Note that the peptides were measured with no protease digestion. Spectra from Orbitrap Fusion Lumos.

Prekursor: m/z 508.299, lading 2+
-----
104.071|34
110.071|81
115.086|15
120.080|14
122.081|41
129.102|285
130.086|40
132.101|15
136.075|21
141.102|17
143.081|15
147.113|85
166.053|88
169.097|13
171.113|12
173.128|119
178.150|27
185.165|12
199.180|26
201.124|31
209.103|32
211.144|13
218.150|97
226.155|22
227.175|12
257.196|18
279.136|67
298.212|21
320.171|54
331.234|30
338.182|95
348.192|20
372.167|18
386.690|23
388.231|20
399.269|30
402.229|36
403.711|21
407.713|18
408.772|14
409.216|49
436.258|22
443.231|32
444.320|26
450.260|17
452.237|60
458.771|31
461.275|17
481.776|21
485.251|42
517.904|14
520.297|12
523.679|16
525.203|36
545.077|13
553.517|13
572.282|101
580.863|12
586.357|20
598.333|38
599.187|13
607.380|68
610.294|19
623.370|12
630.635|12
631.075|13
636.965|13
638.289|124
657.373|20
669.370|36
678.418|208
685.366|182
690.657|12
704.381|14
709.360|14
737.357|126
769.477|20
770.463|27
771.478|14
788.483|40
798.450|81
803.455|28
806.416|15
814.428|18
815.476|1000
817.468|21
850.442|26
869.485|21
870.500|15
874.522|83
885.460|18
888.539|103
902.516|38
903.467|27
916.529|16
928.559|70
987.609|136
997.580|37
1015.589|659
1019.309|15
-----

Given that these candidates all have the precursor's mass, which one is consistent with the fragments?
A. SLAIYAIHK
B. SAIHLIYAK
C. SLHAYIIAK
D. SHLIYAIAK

C, peptide SLHAYIIAK. Matched b and y ions per candidate: 5 for A, 7 for B, 15 for C and 9 for D.

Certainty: 0.99
Interpreted peaks: imm H (110.071); y1-H2O (129.102); y1-NH3 (130.086); imm Y (136.075); y1 (147.113); a2 (173.128); internal II-CO (199.180); b2 (201.124); internal HA (209.103); y2 (218.150); internal II (227.175); internal IIA (298.212); b3-H2O (320.171); y3 (331.234); b3 (338.182); internal AYI (348.192); internal HAY (372.167); b4 (409.216); y4 (444.320); internal AYII (461.275); internal LHAY (485.251); b5 (572.282); y5 (607.380); a6 (657.373); y6 (678.418); b6 (685.366); b7 (798.450); y7 (815.476); b8 (869.485); y8 (928.559); prec (1015.589)